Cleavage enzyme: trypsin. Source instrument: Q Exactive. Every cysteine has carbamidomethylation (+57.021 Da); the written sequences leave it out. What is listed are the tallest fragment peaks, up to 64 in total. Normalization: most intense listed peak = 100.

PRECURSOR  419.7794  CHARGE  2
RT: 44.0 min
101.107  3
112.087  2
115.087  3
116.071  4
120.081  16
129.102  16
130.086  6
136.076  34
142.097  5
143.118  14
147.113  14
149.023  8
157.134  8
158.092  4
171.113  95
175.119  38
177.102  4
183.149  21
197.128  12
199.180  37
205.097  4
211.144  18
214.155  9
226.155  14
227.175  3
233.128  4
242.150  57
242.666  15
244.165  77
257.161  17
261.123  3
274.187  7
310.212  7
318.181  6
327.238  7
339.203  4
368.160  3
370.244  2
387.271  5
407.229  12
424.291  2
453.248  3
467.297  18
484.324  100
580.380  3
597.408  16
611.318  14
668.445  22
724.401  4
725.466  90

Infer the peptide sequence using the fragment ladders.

Precursor m/z 419.7794 at 2+ works out to 837.544 Da neutral mass.

The y-ion series, read from the C-terminus, with a start of 19.018 (water plus a proton):
y1 175.119: +156.101 = R
y2 274.187: +99.068 = V
y3 387.271: +113.084 = L/I
y4 484.324: +97.053 = P
y5 597.408: +113.084 = L/I
y6 668.445: +71.037 = A
MH+ minus the last y ion: 170.11 = tentatively A + V, or G + L/I, order unknown

b series, read from the N-terminus, starting from a proton (1.007):
b2 171.113: +170.106 = tentatively A + V, or G + L/I, order unknown
b3 242.150: +71.037 = A

These steps get as far as <gap 170.106>ALPLVR, leaving the gaps open. Read L as L or I.

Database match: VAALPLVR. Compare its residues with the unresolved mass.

VA accounts for the 170.106 gap (calc. 170.106).
Peptide mass: 837.544 Da (calculated).

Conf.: 0.99
Peak assignments:
112.087: immonium R-NH3
143.118: a2
158.092: y1-NH3
171.113: b2
175.119: y1
183.149: int LP-CO
211.144: int LP
214.155: a3
242.150: b3
242.666: y4++
257.161: y2-NH3
274.187: y2
310.212: int PLV
370.244: y7++
387.271: y3
467.297: y4-NH3
484.324: y4
580.380: y5-NH3
597.408: y5
668.445: y6